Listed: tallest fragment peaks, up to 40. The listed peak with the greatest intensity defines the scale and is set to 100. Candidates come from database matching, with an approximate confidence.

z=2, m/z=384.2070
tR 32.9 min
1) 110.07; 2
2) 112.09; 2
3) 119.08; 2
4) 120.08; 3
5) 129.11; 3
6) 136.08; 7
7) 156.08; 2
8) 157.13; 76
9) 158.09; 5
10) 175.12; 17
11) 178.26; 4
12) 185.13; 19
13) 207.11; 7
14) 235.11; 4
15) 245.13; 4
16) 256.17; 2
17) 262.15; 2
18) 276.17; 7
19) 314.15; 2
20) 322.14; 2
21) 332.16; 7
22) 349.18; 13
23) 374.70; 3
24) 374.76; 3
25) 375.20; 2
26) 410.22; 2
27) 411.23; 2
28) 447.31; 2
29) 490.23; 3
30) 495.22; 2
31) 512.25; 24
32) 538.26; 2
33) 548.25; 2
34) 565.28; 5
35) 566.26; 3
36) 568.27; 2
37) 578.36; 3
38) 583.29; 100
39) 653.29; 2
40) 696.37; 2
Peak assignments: y1+ +R = 175.12 | y2+ +S = 262.15 | y3+ +S = 349.18 | y4+ +Y = 512.25 | y5+ +A = 583.29 | y6+ +I = 696.37 | b2+ +AI = 185.13 | b3+ +A = 256.17 | y1-NH3+ = 158.09 | y2-NH3+ = 245.13 | y3-NH3+ = 332.16 | y4-NH3+ = 495.22 | y5-H2O+ = 565.28 | y5-NH3+ = 566.26 | a2+ = 157.13 | prec-H2O++ = 375.20 | int AY-CO = 207.11 | int AY = 235.11 | int AYS = 322.14 | immonium R-NH3 = 112.09 | immonium Y = 136.08
What it could be:
1. AIAYSSR (0.99)
Modified residues: none
Elemental formula: C33H54N10O11
Calculated monoisotopic mass: 766.3974 Da
Precursor mass error: +2.7 ppm
Intensity explained: 86%
Cleavages seen: 6 of 6
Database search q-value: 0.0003
Source protein: Isoleucine--tRNA ligase (ileS, Q2KBZ3)
Location: 257-263
Taxon: Rhizobium etli
Observed mass: 766.399 Da

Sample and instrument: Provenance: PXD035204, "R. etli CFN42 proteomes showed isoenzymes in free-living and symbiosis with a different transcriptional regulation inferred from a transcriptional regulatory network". Derived from Rhizobium etli CFN 42. The protease here was trypsin. The peptide ions were fragmented by HCD; the mass spectrometer was LTQ.